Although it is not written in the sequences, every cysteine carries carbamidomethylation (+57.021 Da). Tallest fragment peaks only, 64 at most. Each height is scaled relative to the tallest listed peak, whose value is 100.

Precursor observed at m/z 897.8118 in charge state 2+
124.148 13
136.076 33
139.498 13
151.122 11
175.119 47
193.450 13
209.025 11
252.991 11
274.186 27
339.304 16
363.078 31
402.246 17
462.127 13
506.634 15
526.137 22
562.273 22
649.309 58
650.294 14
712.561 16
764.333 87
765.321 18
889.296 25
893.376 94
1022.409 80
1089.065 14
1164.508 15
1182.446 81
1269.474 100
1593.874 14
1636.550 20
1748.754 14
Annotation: y1 = 175.119, y2 = 274.186, y3 = 402.246, y4 = 562.273, y5 = 649.309, y6 = 764.333, y7 = 893.376, y8 = 1022.409, y9 = 1182.446, y10 = 1269.474, b2 = 363.078, b3 = 526.137, precursor-NH3²⁺ = 889.296, immonium Y = 136.076
What it could be:
#1 (ac)-CCYSCEEDSCQVR [99%]
Modified residues: acetylation on the N-terminus
Calculated mass: 1793.6113 Da
Precursor mass error: -1.3 ppm
Organism: Homo sapiens
Precursor neutral mass: 1793.609 Da
Residues the ladder does not order: C1-C2

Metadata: Sample origin: Homo sapiens. Fragmented by HCD.